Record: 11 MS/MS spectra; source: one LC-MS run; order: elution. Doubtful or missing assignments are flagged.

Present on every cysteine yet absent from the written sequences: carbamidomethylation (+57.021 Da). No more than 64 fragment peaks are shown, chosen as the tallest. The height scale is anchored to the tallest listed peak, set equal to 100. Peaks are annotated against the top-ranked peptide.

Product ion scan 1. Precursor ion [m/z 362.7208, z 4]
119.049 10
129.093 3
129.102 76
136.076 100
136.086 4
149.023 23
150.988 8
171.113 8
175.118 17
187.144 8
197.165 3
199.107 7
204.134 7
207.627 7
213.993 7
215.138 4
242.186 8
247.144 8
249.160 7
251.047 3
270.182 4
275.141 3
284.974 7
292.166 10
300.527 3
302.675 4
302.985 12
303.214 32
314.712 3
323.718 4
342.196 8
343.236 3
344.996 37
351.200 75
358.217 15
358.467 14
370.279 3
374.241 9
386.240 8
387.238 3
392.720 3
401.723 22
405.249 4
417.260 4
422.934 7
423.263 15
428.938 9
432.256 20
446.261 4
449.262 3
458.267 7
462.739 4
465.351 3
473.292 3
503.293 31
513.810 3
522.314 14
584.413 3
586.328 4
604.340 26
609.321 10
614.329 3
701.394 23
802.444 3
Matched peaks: 136.076 is imm. Y, 351.200 is y6++, 303.214 is y2+, 503.293 is y4+, 604.340 is y5+, 701.394 is y6+, 401.723 is y7++, 432.256 is y3+, 175.118 is y1+, 358.217 is p-H2O++++, 522.314 is y9++, 358.467 is p-NH3++++, 292.166 is b2+, 374.241 is b6++, 428.938 is y11+++, 242.186 is int(KI), 187.144 is int(LT-CO), 386.240 is y10+++, 171.113 is int(TP-CO), 342.196 is y6-H2O++, 207.627 is y3-H2O++, 458.267 is y8++, 199.107 is int(TP), 215.138 is int(LT), 302.675 is y5++, 323.718 is b5++, 405.249 is b3+, 586.328 is y5-H2O+, 314.712 is b5-H2O++, 370.279 is int(KIK), 392.720 is y7-H2O++, 473.292 is b8++, 802.444 is y7+, 449.262 is y8-H2O++, 275.141 is b2-NH3+, 343.236 is int(KLT), 387.238 is b3-H2O+
Best match: YKIKLTPTAEKR [firm]
Modified residues: none
Elemental formula: C66H114N18O18
Monoisotopic mass: 1446.8558 Da
Bond coverage: 11 of 11
Source protein: Histidine ammonia-lyase (HAL, P42357)
Position in protein: 134-145
Organism: Homo sapiens

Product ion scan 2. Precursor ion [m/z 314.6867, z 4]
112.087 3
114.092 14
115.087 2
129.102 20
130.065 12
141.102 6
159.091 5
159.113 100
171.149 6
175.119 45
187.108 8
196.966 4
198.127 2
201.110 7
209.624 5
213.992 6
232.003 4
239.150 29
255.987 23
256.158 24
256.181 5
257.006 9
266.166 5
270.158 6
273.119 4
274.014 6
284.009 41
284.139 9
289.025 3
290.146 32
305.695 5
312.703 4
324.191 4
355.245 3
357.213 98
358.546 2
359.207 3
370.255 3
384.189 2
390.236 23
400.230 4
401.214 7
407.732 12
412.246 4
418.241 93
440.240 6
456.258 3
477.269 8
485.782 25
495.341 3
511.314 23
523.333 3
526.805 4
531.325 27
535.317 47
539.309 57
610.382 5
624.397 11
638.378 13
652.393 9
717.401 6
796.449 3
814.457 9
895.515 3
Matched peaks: 159.113 is a2+, 357.213 is y8+++, 418.241 is y3+, 539.309 is int(VRPW), 535.317 is y8++, 175.119 is y1+, 290.146 is y2+, 531.325 is y4+, 485.782 is y7++, 390.236 is y9+++, 407.732 is y6++, 814.457 is y6+, 284.139 is int(PW), 187.108 is b2+, 477.269 is y7-NH3++, 201.110 is y3-NH3++, 401.214 is y3-NH3+, 717.401 is y5+, 440.240 is int(RPW), 159.091 is imm. W, 209.624 is y3++, 266.166 is y4++, 273.119 is y2-NH3+, 526.805 is y8-NH3++, 400.230 is y3-H2O+, 324.191 is y7+++, 112.087 is imm. R-NH3, 796.449 is y6-H2O+, 359.207 is y5++, 355.245 is int(VVR)
Best match: SVVRPWIKDR [firm]
Modified residues: none
Elemental formula: C57H94N18O14
Monoisotopic mass: 1254.7197 Da
Bond coverage: 9 of 9
Source protein: Histidine ammonia-lyase (HAL, P42357)
Position in protein: 585-594
Organism: Homo sapiens

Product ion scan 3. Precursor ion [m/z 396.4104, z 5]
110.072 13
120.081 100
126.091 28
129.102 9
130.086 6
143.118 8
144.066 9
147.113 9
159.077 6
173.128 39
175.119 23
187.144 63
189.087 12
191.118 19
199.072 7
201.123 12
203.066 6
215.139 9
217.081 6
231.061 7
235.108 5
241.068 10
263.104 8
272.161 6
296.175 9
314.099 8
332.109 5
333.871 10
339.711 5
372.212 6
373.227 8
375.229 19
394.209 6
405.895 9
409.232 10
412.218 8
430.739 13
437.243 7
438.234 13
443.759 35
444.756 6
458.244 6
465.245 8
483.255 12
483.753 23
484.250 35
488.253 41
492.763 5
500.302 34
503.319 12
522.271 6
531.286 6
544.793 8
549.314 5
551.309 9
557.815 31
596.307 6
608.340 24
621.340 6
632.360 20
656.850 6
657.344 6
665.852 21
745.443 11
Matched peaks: 120.081 is imm. F, 443.759 is y7++, 500.302 is y8++, 557.815 is y9++, 608.340 is y10++, 175.119 is y1+, 665.852 is y11++, 375.229 is y6++, 110.072 is imm. H, 189.087 is int(DT-CO), 483.255 is b5-H2O+, 333.871 is y8+++, 409.232 is y3+, 405.895 is y10+++, 296.175 is y7+++, 314.099 is int(DTD-H2O), 263.104 is int(FD), 412.218 is b4-H2O+, 199.072 is int(DT-H2O), 657.344 is y11-NH3++, 656.850 is y11-H2O++, 372.212 is y9+++, 217.081 is int(DT), 235.108 is int(FD-CO), 332.109 is int(DTD), 339.711 is y5++
Best match: (ac)-GTTKAFDTDIHALRPHR [firm]
Modified residues: acetylation on the N-terminus
Elemental formula: C86H136N28O26
Monoisotopic mass: 1977.0181 Da
Bond coverage: 9 of 16
Source protein: Histidine ammonia-lyase (HAL, P42357)
Position in protein: 343-359
Organism: Homo sapiens

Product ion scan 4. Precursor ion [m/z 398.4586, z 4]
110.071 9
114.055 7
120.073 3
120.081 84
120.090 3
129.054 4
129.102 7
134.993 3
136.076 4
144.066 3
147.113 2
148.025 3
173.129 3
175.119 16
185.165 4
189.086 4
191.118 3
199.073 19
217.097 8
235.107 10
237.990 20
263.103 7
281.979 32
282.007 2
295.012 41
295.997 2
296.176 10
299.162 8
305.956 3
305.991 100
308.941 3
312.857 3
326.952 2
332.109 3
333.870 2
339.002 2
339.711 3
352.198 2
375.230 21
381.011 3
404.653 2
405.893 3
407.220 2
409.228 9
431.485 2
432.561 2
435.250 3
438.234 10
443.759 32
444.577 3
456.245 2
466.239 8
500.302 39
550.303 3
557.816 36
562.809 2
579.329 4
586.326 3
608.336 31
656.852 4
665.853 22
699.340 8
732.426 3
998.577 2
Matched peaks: 120.081 is imm. F, 500.302 is y8++, 557.816 is y9++, 443.759 is y7++, 608.336 is y10++, 665.853 is y11++, 375.230 is y6++, 175.119 is y1+, 296.176 is y7+++, 235.107 is int(FD-CO), 110.071 is imm. H, 409.228 is y3+, 114.055 is b1+, 263.103 is int(FD), 656.852 is y11-H2O++, 435.250 is y7-NH3++, 339.711 is y5++, 405.893 is y10+++, 332.109 is int(DTD), 732.426 is y6-NH3+, 333.870 is y8+++
Best match: (ac)-AFDTDIHALRPHR [firm]
Modified residues: acetylation on the N-terminus
Elemental formula: C70H107N23O20
Monoisotopic mass: 1589.8063 Da
Bond coverage: 10 of 12
Source protein: Histidine ammonia-lyase (HAL, P42357)
Position in protein: 347-359
Organism: Homo sapiens

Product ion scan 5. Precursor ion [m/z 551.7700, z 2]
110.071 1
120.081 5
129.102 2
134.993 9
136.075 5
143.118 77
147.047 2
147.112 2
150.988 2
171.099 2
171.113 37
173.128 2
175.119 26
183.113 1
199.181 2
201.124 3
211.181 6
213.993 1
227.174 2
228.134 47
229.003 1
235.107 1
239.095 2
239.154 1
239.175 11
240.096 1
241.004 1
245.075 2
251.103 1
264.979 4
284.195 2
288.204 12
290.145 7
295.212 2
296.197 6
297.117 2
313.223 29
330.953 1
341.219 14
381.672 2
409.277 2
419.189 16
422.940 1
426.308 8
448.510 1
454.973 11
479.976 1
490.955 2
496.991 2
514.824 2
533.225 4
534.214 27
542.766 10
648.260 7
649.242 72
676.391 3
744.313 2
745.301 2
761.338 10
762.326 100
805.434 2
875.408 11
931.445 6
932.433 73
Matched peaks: 762.326 is y6+, 143.118 is a2+, 932.433 is y8+, 649.242 is y5+, 228.134 is b3+, 171.113 is b2+, 313.223 is a4+, 534.214 is y4+, 175.119 is y1+, 419.189 is y3+, 341.219 is b4+, 875.408 is y7+, 542.766 is p-H2O++, 290.145 is y2+, 199.181 is int(LL-CO), 744.313 is y6-H2O+, 284.195 is int(LGL), 245.075 is int(N(deam)E), 227.174 is int(LL), 745.301 is y6-NH3+
Best match: GLGLLDN(deam)EDR [firm]
Modified residues: deamidation on N7
Elemental formula: C45H75N13O19
Monoisotopic mass: 1101.5302 Da
Bond coverage: 8 of 9
Source protein: Histidine ammonia-lyase (HAL, P42357)
Position in protein: 60-69
Organism: Homo sapiens

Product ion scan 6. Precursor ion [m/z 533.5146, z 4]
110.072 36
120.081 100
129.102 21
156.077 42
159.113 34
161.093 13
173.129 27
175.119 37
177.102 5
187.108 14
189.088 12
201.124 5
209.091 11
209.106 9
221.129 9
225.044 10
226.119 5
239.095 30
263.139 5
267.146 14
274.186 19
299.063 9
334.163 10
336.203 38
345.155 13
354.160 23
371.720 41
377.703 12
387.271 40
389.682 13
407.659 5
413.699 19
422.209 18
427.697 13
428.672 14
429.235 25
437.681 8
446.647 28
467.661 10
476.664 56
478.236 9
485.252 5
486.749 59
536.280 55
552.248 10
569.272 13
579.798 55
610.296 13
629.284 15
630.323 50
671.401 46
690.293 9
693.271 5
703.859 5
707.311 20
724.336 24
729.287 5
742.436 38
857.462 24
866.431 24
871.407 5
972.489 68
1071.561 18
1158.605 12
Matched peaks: 120.081 is imm. F, 972.489 is y8+, 486.749 is y8++, 536.280 is y9++, 579.798 is y10++, 630.323 is y11++, 671.401 is y5+, 371.720 is y6++, 387.271 is y3+, 336.203 is y5++, 742.436 is y6+, 175.119 is y1+, 110.072 is imm. H, 159.113 is int(SV-CO), 429.235 is y7++, 857.462 is y7+, 354.160 is b7-H2O++, 707.311 is b7-H2O+, 274.186 is y2+, 1071.561 is y9+, 267.146 is b2-H2O+, 187.108 is int(SV), 427.697 is b8-H2O++, 161.093 is int(TS-CO), 189.088 is int(TS), 478.236 is y8-NH3++, 703.859 is y12++
Best match: (ac)-NKPDNGGFTSVDDAHFLVR [good]
Modified residues: acetylation on the N-terminus
Elemental formula: C93H139N27O31
Monoisotopic mass: 2130.0130 Da
Bond coverage: 11 of 18
Source protein: Histidine ammonia-lyase (HAL, P42357)
Position in protein: 38-56
Organism: Homo sapiens

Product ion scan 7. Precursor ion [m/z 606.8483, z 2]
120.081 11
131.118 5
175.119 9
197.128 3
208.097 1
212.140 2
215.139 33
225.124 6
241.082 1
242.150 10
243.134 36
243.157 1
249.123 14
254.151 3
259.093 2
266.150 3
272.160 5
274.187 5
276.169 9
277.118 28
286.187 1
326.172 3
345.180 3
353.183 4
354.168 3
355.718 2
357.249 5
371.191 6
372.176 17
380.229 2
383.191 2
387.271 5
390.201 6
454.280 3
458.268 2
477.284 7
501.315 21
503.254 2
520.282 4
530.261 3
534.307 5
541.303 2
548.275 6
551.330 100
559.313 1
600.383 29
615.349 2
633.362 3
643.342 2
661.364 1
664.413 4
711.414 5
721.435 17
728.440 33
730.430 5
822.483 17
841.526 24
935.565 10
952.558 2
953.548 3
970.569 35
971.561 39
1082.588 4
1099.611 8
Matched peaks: 243.134 is b2+, 970.569 is y8+, 728.440 is y6+, 215.139 is a2+, 600.383 is y5+, 841.526 is y7+, 501.315 is y4+, 372.176 is b3+, 242.150 is int(LQ), 175.119 is y1+, 1099.611 is y9+, 371.191 is int(ELQ), 225.124 is b2-H2O+, 274.187 is y2+, 711.414 is y6-NH3+, 387.271 is y3+, 353.183 is int(ELQ-H2O), 1082.588 is y9-NH3+, 354.168 is b3-H2O+, 953.548 is y8-NH3+, 259.093 is int(Q(deam)E), 541.303 is y9-H2O++, 952.558 is y8-H2O+, 241.082 is int(Q(deam)E-H2O)
Best match: LQ(deam)ELQVNLVR [firm]
Modified residues: deamidation on Q2
Elemental formula: C53H93N15O17
Monoisotopic mass: 1211.6874 Da
Bond coverage: 9 of 9
Source protein: Histidine ammonia-lyase (HAL, P42357)
Position in protein: 183-192
Organism: Homo sapiens

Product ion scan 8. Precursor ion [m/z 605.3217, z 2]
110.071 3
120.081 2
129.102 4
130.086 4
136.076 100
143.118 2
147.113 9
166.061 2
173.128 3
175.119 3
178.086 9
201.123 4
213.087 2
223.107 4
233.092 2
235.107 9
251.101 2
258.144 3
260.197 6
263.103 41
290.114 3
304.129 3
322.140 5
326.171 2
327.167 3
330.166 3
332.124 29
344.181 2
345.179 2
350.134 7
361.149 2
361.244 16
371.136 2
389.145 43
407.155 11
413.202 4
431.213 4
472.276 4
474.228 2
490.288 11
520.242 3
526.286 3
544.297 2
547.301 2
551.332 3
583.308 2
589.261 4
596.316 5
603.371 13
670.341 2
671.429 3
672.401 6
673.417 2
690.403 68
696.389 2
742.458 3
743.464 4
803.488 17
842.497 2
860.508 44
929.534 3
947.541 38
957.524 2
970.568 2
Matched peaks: 136.076 is imm. Y, 690.403 is y6+, 860.508 is y8+, 389.145 is b4-H2O+, 263.103 is b2+, 947.541 is y9+, 332.124 is b3-H2O+, 803.488 is y7+, 361.244 is y3+, 603.371 is y5+, 490.288 is y4+, 407.155 is b4+, 235.107 is a2+, 147.113 is y1+, 350.134 is b3+, 260.197 is y2+, 596.316 is p-H2O++, 322.140 is a3+, 201.123 is int(IS), 129.102 is y1-H2O+, 223.107 is int(YS-CO), 431.213 is int(SLET), 472.276 is y4-H2O+, 130.086 is y1-NH3+, 589.261 is b6-H2O+, 520.242 is b5+, 929.534 is y9-H2O+, 258.144 is int(SGI), 330.166 is int(SLE), 173.128 is int(IS-CO), 326.171 is int(LET-H2O), 251.101 is int(YS), 233.092 is int(YS-H2O), 842.497 is y8-H2O+, 344.181 is int(LET), 345.179 is int(SGIS)
Best match: (ac)-GYSGISLETLK [firm]
Modified residues: acetylation on the N-terminus
Elemental formula: C54H88N12O19
Monoisotopic mass: 1208.6289 Da
Bond coverage: 9 of 10
Source protein: Histidine ammonia-lyase (HAL, P42357)
Position in protein: 221-231
Organism: Homo sapiens

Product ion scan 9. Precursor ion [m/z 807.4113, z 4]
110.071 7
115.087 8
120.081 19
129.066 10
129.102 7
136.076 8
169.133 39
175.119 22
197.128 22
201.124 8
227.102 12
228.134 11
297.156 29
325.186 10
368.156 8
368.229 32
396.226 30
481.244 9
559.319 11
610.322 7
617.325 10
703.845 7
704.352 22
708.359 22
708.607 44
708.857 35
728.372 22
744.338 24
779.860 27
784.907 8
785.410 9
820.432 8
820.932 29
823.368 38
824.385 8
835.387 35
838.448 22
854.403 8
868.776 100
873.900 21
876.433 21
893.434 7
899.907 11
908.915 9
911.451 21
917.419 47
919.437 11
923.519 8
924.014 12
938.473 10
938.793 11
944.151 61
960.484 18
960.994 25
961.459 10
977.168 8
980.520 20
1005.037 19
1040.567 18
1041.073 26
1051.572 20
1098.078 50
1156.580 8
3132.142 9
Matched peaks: 868.776 is y24+++, 944.151 is y26+++, 368.229 is a5+, 396.226 is b5+, 297.156 is b4+, 820.932 is y16++ isotope, 838.448 is y8+, 175.119 is y1+, 728.372 is y14++, 980.520 is y10+, 1051.572 is y11+, 120.081 is imm. F, 228.134 is y4-NH3++, 559.319 is y5+, 129.066 is b2+, 325.186 is int(GAPV), 785.410 is y15++ isotope, 820.432 is y16++, 977.168 is y27+++, 784.907 is y15++, 110.071 is imm. H
Best match: AGAPVPEPPKEEQQQALEQFAAAAAHSTPVR selected as M+1 [good]
Modified residues: none
Elemental formula: C141H221N41O46
Monoisotopic mass: 3224.6214 Da
Bond coverage: 12 of 30
Source protein: Band 4.1-like protein 3 (EPB41L3, Q9Y2J2)
Position in protein: 29-59
Organism: Homo sapiens

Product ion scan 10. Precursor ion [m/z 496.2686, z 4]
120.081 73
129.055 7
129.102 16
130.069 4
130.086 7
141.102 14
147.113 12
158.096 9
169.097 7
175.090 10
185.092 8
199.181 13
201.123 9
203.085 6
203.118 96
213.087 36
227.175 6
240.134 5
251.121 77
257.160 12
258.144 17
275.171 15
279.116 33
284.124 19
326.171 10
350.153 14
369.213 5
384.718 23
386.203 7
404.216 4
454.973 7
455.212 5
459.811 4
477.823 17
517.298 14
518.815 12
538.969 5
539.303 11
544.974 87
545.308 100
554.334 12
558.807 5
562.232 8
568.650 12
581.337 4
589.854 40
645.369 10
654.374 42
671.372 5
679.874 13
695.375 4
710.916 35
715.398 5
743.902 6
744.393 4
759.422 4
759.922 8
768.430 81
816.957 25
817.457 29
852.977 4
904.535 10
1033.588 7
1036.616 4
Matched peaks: 545.308 is y14+++ isotope, 544.974 is y14+++, 768.430 is y13++, 251.121 is a2+, 120.081 is imm. F, 654.374 is y11++, 589.854 is y10++, 213.087 is int(PD), 710.916 is y12++, 279.116 is b2+, 817.457 is y14++ isotope, 816.957 is y14++, 284.124 is int(APD), 258.144 is y2-NH3+, 129.102 is y1-H2O+, 275.171 is y2+, 517.298 is y4+, 350.153 is b3+, 141.102 is int(AP-CO), 199.181 is int(LL-CO), 518.815 is y8++, 568.650 is y15+++, 147.113 is y1+, 257.160 is y2-H2O+, 554.334 is y9++, 175.090 is int(MA-CO), 645.369 is y11-H2O++, 326.171 is int(PDI), 759.922 is y13-NH3++, 185.092 is int(PD-CO), 562.232 is b5+, 169.097 is int(AP), 130.086 is y1-NH3+, 386.203 is y3-H2O+, 227.175 is int(LL), 203.085 is int(MA), 455.212 is int(PDIE), 581.337 is y10-NH3++, 1036.616 is y8+, 404.216 is y3+, 759.422 is y13-H2O++
Best match: FMAPDIEAAHRLLLEQK [firm]
Modified residues: none
Elemental formula: C89H144N24O25S
Monoisotopic mass: 1981.0455 Da
Bond coverage: 12 of 16
Source protein: Histidine ammonia-lyase (HAL, P42357)
Position in protein: 595-611
Organism: Homo sapiens

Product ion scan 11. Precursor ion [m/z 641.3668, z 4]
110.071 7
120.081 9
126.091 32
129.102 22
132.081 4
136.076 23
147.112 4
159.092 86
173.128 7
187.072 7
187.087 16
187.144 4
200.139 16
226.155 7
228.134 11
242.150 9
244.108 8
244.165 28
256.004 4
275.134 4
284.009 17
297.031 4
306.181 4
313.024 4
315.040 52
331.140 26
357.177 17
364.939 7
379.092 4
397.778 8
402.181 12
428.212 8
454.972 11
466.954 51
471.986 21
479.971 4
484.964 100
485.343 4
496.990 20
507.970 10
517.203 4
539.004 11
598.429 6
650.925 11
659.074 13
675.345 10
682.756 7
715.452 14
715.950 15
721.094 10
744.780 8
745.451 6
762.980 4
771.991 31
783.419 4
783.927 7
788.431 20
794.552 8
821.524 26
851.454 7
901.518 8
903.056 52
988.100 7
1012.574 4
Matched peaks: 159.092 is imm. W, 903.056 is y16++, 126.091 is imm. K(ac)-NH3, 771.991 is y14++, 244.165 is y2+, 331.140 is b3+, 821.524 is y15++, 136.076 is imm. Y, 129.102 is y1-H2O+, 357.177 is int(DAK(ac)), 715.950 is y13++ isotope, 715.452 is y13++, 659.074 is y17+++, 402.181 is b4+, 650.925 is y12++, 721.094 is y19+++, 242.150 is int(AK(ac)), 397.778 is y7++, 794.552 is y7+, 244.108 is int(GW), 744.780 is y20+++, 428.212 is int(ADAK(ac)), 682.756 is y18+++, 110.071 is imm. H, 988.100 is y17++, 226.155 is y2-H2O+, 187.072 is int(AD), 598.429 is y5+, 147.112 is y1+, 517.203 is b5+, 762.980 is y14-H2O++, 485.343 is y4+
Best match: SGWADAK(ac)YVLEAHGLKPVILKPK [tentative] / (ac)-SGWADAKYVLEAHGLKPVILKPK [tentative]
These differ only in where the modification sits.
Source protein: Histidine ammonia-lyase (HAL, P42357)
Position in protein: 278-300
Organism: Homo sapiens

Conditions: The biological material was derived from Homo sapiens. The protease used was trypsin. Fragment ions were generated by HCD.